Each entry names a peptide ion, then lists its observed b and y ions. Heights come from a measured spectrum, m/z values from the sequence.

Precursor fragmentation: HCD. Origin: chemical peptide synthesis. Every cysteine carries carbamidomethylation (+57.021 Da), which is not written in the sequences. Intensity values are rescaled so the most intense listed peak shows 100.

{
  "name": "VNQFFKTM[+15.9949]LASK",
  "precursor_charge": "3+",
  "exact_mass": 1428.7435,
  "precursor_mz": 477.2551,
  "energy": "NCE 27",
  "mz": [147.113, 214.119, 234.145, 305.182, 342.177, 397.726, 418.266, 471.260, 489.246, 544.794, 565.301, 608.823, 665.845, 666.349, 794.444, 941.512, 1088.581],
  "intensity": [9, 29, 17, 9, 10, 22, 9, 53, 2, 58, 6, 43, 100, 93, 16, 16, 8],
  "assignment": ["y1", "b2", "y2", "y3", "b3", "y7²⁺", "y4", "y8²⁺", "b4", "y9²⁺", "y5", "y10²⁺", "y11²⁺", "y6", "y7", "y8", "y9"]
}

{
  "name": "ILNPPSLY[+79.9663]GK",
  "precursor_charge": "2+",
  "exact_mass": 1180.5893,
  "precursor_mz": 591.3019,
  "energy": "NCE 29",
  "mz": [204.134, 227.175, 341.218, 372.670, 421.196, 447.164, 478.218, 560.248, 647.280, 744.333, 841.386, 955.428, 1068.513],
  "intensity": [1, 33, 20, 11, 51, 5, 13, 3, 8, 37, 100, 23, 2],
  "assignment": ["y2", "b2", "b3", "y6²⁺", "y7²⁺", "y3", "y8²⁺", "y4", "y5", "y6", "y7", "y8", "y9"]
}

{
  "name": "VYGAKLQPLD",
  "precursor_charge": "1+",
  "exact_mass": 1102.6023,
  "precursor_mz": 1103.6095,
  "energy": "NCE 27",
  "mz": [247.129, 320.160, 344.182, 391.198, 472.240, 519.293, 632.377, 713.419, 760.435, 841.478, 970.572],
  "intensity": [3, 8, 4, 15, 4, 10, 37, 6, 100, 7, 10],
  "assignment": ["y2", "b3", "y3", "b4", "y4", "b5", "b6", "y6", "b7", "y8", "b9"]
}

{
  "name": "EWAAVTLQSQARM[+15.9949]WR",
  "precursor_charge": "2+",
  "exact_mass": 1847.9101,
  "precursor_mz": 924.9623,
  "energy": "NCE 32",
  "mz": [175.119, 316.129, 361.198, 387.166, 458.203, 508.234, 557.272, 658.320, 735.372, 767.401, 860.441, 1341.691],
  "intensity": [83, 55, 17, 62, 100, 12, 36, 17, 12, 14, 90, 12],
  "assignment": ["y1", "b2", "y2", "b3", "b4", "y3", "b5", "b6", "y5", "y13²⁺", "y14²⁺", "b12"]
}

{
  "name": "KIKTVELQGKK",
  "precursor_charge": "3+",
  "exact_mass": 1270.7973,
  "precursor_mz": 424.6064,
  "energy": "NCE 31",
  "mz": [147.113, 242.186, 275.208, 285.702, 287.190, 332.229, 350.224, 351.711, 370.281, 401.245, 406.766, 451.769, 460.288, 515.816, 563.353, 570.397, 572.358, 573.372, 699.440, 702.414, 801.483, 812.524, 902.531, 997.604],
  "intensity": [87, 30, 22, 4, 30, 91, 13, 9, 9, 13, 17, 13, 83, 78, 22, 13, 74, 100, 35, 57, 17, 4, 52, 4],
  "assignment": ["y1", "b2", "y2", "b5²⁺", "y5²⁺", "y3", "b6²⁺", "y6²⁺", "b3", "y7²⁺", "b7²⁺", "y8²⁺", "y4", "y9²⁺", "b10²⁺", "b5", "y10²⁺", "y5", "b6", "y6", "y7", "b7", "y8", "b9"]
}

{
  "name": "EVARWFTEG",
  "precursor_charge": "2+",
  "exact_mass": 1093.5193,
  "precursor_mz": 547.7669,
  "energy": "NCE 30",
  "mz": [205.082, 229.118, 306.130, 456.257, 642.336, 789.404, 795.378, 866.416, 890.452],
  "intensity": [30, 28, 30, 25, 26, 56, 11, 100, 77],
  "assignment": ["y2", "b2", "y3", "b4", "b5", "b6", "y6", "y7", "b7"]
}

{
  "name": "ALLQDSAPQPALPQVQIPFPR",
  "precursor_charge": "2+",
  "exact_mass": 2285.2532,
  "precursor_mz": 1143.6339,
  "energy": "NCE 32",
  "mz": [175.119, 185.128, 272.172, 298.213, 419.240, 426.271, 516.293, 541.298, 628.330, 629.377, 681.898, 699.367, 757.436, 794.454, 796.420, 829.972, 856.504, 924.479, 984.562, 1021.531, 1081.615, 1092.568, 1194.699, 1205.652, 1265.736, 1362.789, 1490.848, 1587.901, 1658.938, 1745.970, 1860.997],
  "intensity": [5, 13, 15, 10, 2, 2, 71, 10, 5, 13, 10, 13, 13, 5, 2, 1, 6, 4, 2, 2, 100, 3, 13, 4, 3, 64, 4, 98, 7, 5, 4],
  "assignment": ["y1", "b2", "y2", "b3", "y3", "b4", "y4", "b5", "b6", "y5", "y12²⁺", "b7", "y6", "y14²⁺", "b8", "y15²⁺", "y7", "b9", "y8", "b10", "y9", "b11", "y10", "b12", "y11", "y12", "y13", "y14", "y15", "y16", "y17"]
}

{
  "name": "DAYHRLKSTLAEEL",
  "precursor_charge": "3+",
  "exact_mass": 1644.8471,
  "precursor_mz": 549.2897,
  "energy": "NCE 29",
  "mz": [132.102, 187.071, 261.145, 350.135, 442.741, 487.194, 536.780, 574.308, 593.322, 628.841, 643.295, 675.356, 693.362, 730.399, 756.379, 757.884, 884.474, 1185.637],
  "intensity": [67, 4, 7, 1, 2, 4, 4, 1, 24, 59, 6, 5, 100, 13, 7, 78, 4, 1],
  "assignment": ["y1", "b2", "y2", "b3", "b7²⁺", "b4", "b9²⁺", "y5", "b10²⁺", "b11²⁺", "b5", "y6", "b12²⁺", "y12²⁺", "b6", "b13²⁺", "b7", "b10"]
}

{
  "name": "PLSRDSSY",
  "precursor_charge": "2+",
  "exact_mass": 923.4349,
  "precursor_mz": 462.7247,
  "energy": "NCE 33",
  "mz": [182.081, 211.144, 269.113, 285.156, 328.672, 372.188, 569.304, 627.273, 656.336, 714.305, 743.368, 827.389],
  "intensity": [24, 9, 5, 4, 4, 4, 4, 4, 7, 100, 14, 89],
  "assignment": ["y1", "b2", "y2", "b5²⁺", "b6²⁺", "b7²⁺", "b5", "y5", "b6", "y6", "b7", "y7"]
}

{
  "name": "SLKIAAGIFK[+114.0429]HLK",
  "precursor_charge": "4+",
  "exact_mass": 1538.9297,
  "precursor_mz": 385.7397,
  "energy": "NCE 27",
  "mz": [147.113, 201.123, 260.197, 329.218, 343.206, 393.735, 397.256, 442.302, 447.278, 450.277, 478.787, 484.973, 513.340, 514.306, 549.825, 606.367, 639.394, 641.398, 786.462, 956.568],
  "intensity": [45, 18, 43, 25, 7, 50, 27, 54, 10, 48, 100, 8, 51, 68, 33, 22, 36, 18, 66, 9],
  "assignment": ["y1", "b2", "y2", "b3", "y8³⁺", "y5²⁺", "y3", "b4", "y11³⁺", "y6²⁺", "y7²⁺", "y12³⁺", "b5", "y8²⁺", "y9²⁺", "y10²⁺", "y4", "b7", "y5", "y7"]
}